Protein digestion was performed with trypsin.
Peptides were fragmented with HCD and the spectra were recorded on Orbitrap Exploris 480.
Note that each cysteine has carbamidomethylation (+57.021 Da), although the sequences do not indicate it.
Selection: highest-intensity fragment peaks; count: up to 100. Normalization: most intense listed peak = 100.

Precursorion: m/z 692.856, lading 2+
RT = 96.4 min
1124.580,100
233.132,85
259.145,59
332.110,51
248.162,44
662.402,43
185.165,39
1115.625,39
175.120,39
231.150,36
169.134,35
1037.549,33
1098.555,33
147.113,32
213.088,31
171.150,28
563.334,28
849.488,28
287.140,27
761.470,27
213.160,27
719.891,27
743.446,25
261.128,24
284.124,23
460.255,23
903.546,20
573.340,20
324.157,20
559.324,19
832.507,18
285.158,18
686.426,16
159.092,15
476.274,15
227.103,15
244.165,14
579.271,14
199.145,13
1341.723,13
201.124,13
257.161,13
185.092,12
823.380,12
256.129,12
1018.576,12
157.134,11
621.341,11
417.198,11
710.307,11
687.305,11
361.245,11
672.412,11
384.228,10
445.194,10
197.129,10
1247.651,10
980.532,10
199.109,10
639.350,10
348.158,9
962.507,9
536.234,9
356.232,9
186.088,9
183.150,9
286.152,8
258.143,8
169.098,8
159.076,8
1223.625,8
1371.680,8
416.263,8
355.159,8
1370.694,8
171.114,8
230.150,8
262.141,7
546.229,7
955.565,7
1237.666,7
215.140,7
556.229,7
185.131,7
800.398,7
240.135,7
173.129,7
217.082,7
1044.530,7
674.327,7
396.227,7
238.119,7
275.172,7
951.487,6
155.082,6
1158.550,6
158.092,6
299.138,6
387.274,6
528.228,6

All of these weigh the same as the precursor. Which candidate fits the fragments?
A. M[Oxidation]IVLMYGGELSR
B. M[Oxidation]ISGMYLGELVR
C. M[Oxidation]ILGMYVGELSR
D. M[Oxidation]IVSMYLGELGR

The answer is B.

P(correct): 99%
Fragment assignments:
y10 1124.580
a2 233.132
y1 175.120
y9 1037.549
y7 849.488
b2 261.128
y5 573.340
y6 686.426
y2-NH3 257.161
b2-CH4SO 197.129
y8 980.532
b3 348.158
y8-H2O 962.507
ISG internal 258.143
y11 1237.666
ISG-H2O internal 240.135
y1-NH3 158.092
y3 387.274